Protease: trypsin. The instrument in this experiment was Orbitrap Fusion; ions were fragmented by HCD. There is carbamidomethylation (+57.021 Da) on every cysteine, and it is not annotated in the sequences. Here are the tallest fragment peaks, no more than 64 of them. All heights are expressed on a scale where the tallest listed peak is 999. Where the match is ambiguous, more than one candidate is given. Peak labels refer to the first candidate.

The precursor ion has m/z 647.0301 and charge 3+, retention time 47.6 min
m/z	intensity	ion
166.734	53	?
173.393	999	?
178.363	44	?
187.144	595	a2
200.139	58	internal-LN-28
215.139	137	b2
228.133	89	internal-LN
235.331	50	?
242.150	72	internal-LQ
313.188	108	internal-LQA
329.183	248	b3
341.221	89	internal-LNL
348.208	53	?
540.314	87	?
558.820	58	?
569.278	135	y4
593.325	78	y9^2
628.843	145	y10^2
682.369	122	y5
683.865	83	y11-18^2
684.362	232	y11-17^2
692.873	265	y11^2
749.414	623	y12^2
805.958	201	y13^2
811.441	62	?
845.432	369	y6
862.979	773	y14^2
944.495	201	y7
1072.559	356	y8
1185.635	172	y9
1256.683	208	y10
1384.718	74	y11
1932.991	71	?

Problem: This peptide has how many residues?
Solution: The peptide is 16 residues long.

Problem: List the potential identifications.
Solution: TLNLLQAIQVYIEHQR, 0.99